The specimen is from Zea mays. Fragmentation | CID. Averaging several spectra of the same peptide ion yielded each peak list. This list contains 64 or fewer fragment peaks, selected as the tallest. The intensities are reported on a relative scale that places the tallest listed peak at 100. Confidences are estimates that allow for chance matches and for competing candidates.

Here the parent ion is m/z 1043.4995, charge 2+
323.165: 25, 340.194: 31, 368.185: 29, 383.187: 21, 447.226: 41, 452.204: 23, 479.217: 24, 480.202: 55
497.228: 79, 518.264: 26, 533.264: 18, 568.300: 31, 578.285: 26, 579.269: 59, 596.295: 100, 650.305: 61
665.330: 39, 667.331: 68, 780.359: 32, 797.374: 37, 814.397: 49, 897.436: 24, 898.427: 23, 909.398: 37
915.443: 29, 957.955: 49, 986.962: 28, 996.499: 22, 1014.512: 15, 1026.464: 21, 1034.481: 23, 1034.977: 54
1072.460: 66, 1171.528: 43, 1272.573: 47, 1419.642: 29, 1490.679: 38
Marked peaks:
b6	596.295
b5	497.228
b7	667.331
y8	1072.460
b7-17	650.305
b6-17	579.269
b5-17	480.202
parent-17^2	1034.977
y16^2	957.955
b8	814.397
y10	1272.573
y9	1171.528
y3	447.226
y5	665.330
y12	1490.679
b8-17	797.374
y7	909.398
y6	780.359
a4	340.194
a6	568.300
b9	915.443
b4	368.185
y11	1419.642
b6-18	578.285
y4	518.264
b5-18	479.217
b9-18	897.436
b9-18 M+1	898.427
parent-18^2	1034.481
b10-18	996.499
int GPVE	383.187
b10	1014.512
Ranking:
1) NGPVEVAFTVYEDFAHYK (secure)
Elemental formula: C98H136N22O29
Calculated monoisotopic mass: 2084.9844 Da
Backbone bonds with an ion: 13 of 17
Order taken from the database: N1-G2, P3-V4, H16-K18